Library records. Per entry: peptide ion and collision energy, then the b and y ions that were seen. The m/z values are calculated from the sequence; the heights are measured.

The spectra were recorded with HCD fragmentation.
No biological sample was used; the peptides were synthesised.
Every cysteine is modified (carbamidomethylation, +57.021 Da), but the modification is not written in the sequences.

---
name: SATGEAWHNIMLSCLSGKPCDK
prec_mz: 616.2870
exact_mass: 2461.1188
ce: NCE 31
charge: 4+
mz_values: [1264.6024,1152.5321,1151.5183,1064.4863,973.4577,904.4557,880.4180,811.8886,792.3696,791.3716,768.6905,754.8671,735.0079,716.0008,704.3396,699.8271,672.9866,649.3076,647.3181,632.8049,587.2811,576.2628,532.7468,519.2231,452.7315,422.1704,396.1895,262.1397,260.1241,159.0764,147.1128]
intensity_values: [95,146,292,129,68,317,306,242,420,851,473,108,507,112,420,73,194,68,143,306,123,260,205,999,125,48,220,54,148,953,377]
ann: ["y11","y20(2+)","y10","y9","y16(2+)","y8","y15(2+)","y14(2+)","y21(3+)","y7","y20(3+)","y13(2+)","y19(3+)","y18(3+)","y6","b13(2+)","y17(3+)","y16(3+)","y5","y11(2+)","y15(3+)","y10(2+)","y9(2+)","y4","y8(2+)","y3","y7(2+)","y2","b3","b2","y1"]

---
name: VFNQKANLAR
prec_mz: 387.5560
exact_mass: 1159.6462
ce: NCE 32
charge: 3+
mz_values: [915.5047,914.5167,800.4737,672.4152,544.3202,531.2961,473.2831,458.2560,457.7620,400.7405,359.2401,336.7112,247.1441,246.1561,175.1190]
intensity_values: [18,30,175,638,999,147,356,104,208,45,110,145,60,141,191]
ann: ["b8","y8","y7","y6","y5","y9(2+)","y4","b8(2+)","y8(2+)","y7(2+)","y3","y6(2+)","b2","y2","y1"]

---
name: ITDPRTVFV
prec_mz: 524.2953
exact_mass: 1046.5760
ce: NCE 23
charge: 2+
mz_values: [934.4993,930.5043,833.4516,783.4359,718.4246,684.3675,621.3719,467.7533,465.7558,392.2216,359.7159,330.1660,265.1547,215.1390,118.0863]
intensity_values: [445,293,723,443,999,16,11,58,163,76,10,111,324,464,157]
ann: ["y8","b8","y7","b7","y6","b6","y5","y8(2+)","b8(2+)","b7(2+)","y6(2+)","b3","y2","b2","y1"]

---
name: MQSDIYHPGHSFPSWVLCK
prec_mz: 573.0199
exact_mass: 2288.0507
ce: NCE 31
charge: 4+
mz_values: [1123.5604,1036.5284,1015.4831,971.9670,914.4536,889.4600,885.8883,875.3716,857.9116,792.4073,738.3127,707.8505,705.3752,700.8062,677.3245,659.3240,630.8134,627.2720,583.7560,575.2494,519.2960,518.7679,462.1653,445.2336,420.2275,418.5171,347.1384,307.1435,260.1064,147.1128]
intensity_values: [114,71,44,46,71,995,48,81,68,560,47,315,539,91,152,40,43,273,153,82,523,57,66,999,691,100,85,632,482,333]
ann: ["y9","y8","y17(2+)","y16(2+)","y15(2+)","y7","b15(2+)","b7","y14(2+)","y6","b6","y12(2+)","y5","b12(2+)","y17(3+)","y11(2+)","y10(2+)","b11(2+)","b10(2+)","b5","y4","y8(2+)","b4","y7(2+)","y3","b11(3+)","b3","y2","b2","y1"]

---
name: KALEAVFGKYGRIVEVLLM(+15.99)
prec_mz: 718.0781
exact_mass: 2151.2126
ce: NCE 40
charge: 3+
mz_values: [937.5486,881.0065,832.4849,831.4723,766.9510,759.4399,717.4168,660.8748,612.3715,513.3031,442.2660,313.2234,279.1373,200.1394,166.0532]
intensity_values: [46,101,33,225,40,55,42,69,90,64,47,47,255,39,999]
ann: ["b17(2+)","b16(2+)","y7","b15(2+)","b14(2+)","b7","b13(2+)","b12(2+)","b6","b5","b4","b3","y2","b2","y1"]

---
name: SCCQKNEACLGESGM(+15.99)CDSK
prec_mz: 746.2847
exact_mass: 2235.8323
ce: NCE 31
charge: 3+
mz_values: [1259.4701,1138.4075,1099.4395,995.3921,986.3553,978.3768,929.3339,907.3397,800.2913,778.2971,713.2593,550.2233,536.1592,509.2024,489.6920,454.1735,248.0699,234.1448,147.1128]
intensity_values: [140,186,263,96,999,280,208,119,525,90,265,71,123,156,168,152,245,168,68]
ann: ["y11","b9","y10","y17(2+)","y9","b8","y8","b7","y7","b6","y6","y10(2+)","b4","y4","b8(2+)","b7(2+)","b2","y2","y1"]

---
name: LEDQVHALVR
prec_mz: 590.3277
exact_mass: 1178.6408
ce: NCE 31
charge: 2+
mz_values: [1066.5640,1005.5364,937.5214,906.4680,822.4944,793.3839,722.3468,694.4359,595.3674,585.2878,533.7856,486.2195,469.2643,458.3085,411.7509,387.2714,358.1609,347.7216,298.1874,274.1874,243.1339,175.1190]
intensity_values: [86,29,433,37,162,70,62,341,999,61,307,139,495,374,65,139,121,44,105,82,284,274]
ann: ["y9","b9","y8","b8","y7","b7","b6","y6","y5","b5","y9(2+)","b4","y8(2+)","y4","y7(2+)","y3","b3","y6(2+)","y5(2+)","y2","b2","y1"]